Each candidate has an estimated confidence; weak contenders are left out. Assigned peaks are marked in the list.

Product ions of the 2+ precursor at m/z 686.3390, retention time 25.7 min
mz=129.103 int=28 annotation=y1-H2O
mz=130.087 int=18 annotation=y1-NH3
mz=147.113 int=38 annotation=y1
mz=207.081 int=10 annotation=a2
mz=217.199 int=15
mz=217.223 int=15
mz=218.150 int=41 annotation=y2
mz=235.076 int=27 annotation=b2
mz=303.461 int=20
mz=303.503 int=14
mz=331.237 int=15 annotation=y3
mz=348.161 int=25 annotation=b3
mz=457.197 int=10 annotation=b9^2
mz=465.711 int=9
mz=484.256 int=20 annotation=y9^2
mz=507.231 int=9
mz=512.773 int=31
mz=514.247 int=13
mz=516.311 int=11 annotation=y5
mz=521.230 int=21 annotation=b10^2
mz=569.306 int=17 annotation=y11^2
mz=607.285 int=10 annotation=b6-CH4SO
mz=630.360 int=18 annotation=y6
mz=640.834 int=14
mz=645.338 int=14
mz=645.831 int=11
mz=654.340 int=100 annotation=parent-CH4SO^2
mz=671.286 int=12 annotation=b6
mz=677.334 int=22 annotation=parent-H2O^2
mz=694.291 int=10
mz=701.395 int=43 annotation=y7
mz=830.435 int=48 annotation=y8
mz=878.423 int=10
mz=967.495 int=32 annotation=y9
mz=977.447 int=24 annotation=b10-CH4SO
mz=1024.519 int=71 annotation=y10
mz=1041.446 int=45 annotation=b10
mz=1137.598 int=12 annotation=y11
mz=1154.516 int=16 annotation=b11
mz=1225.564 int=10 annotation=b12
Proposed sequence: M[Oxidation]SIGHEANGQLAK, firm
Modifications: oxidation on M1; Theoretical neutral mass: 1370.6612 Da; Precursor error: +1.6 ppm; Explained intensity: 80%; Taxon: Drosophila melanogaster

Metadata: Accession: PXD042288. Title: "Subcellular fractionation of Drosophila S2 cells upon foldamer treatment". Species of origin: Drosophila melanogaster. Sample details: material: cultured cells; medium: Schneider's Drosophila medium; time: 48 h. Proteolysis: trypsin. Instrument: Q Exactive HF; fragmentation: HCD.